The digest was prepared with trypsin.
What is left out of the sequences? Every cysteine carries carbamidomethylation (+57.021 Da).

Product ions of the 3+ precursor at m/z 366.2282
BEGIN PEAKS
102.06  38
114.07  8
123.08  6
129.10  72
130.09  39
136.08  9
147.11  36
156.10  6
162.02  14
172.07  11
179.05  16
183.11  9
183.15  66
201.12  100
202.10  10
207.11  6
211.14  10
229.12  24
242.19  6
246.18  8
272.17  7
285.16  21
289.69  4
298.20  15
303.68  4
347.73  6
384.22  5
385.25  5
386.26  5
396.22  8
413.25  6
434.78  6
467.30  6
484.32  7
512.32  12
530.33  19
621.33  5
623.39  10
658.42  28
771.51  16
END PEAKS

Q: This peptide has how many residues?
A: Residues: 10.

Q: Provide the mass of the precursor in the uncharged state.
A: By the relation M = (m/z − 1.00728) × 3, M is 1095.663 Da.

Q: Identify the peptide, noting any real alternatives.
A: VEPLKGNLVK [near certain]

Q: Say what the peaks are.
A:
- y1, 147.11
- y2, 246.18
- y5, 530.33
- y6, 658.42
- y7, 771.51
- y7 2+, 386.26
- y8 2+, 434.78
- b2, 229.12
- y1-H2O, 129.10
- y1-NH3, 130.09
- b6-H2O 2+, 303.68
- a2, 201.12
- internal GN, 172.07
- internal PL-CO, 183.15
- internal PL, 211.14
- internal LK, 242.19
- internal GNL, 285.16
- internal GNLV, 384.22
- internal LKGN, 413.25
- internal PLKGNL, 623.39
- immonium E, 102.06